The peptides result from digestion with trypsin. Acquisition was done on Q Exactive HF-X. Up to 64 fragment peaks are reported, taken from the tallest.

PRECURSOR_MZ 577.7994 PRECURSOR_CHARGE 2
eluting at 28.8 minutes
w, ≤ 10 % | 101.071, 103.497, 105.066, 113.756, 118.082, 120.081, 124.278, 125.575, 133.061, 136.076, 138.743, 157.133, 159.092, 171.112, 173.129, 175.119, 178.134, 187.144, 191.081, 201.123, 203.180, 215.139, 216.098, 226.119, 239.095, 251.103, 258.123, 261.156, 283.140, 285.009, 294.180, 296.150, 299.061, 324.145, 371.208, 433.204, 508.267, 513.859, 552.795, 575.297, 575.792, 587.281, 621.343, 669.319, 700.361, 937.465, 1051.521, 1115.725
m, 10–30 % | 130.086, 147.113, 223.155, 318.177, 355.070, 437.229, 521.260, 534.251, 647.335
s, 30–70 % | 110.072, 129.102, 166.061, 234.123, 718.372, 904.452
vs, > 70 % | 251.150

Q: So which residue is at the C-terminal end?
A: The residue is lysine (K).

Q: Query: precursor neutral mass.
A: 1153.584 Da, i.e. (m/z − 1.00728) × 2.

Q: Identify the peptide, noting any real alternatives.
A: {"LHWAITDGNK": "near certain"}

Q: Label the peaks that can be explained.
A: imm. H at 110.072 | y1-H2O at 129.102 | y1-NH3 at 130.086 | y1 at 147.113 | imm. W at 159.092 | internal-IT-CO at 187.144 | internal-IT at 215.139 | a2 at 223.155 | b2 at 251.150 | internal-WA at 258.123 | y2 at 261.156 | internal-HW-CO at 296.150 | y3 at 318.177 | internal-HW at 324.145 | internal-WAI at 371.208 | y4 at 433.204 | b3 at 437.229 | b4 at 508.267 | y9²⁺ at 521.260 | y5 at 534.251 | y6 at 647.335 | y7-H2O at 700.361 | y7 at 718.372 | y8 at 904.452

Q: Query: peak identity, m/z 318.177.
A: The m/z 318.177 peak is y3, meaning the last 3 residues (GNK), charge 1+.

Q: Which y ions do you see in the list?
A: y1, y2, y3, y4, y5, y6, y7, y8 and y9.

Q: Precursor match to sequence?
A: Computed m/z 577.8013, giving -3.3 ppm error.

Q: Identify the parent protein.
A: Phosphate-binding protein PstS 1 (pstS1, P9WGU1, Mycobacterium tuberculosis), residues 336 to 345.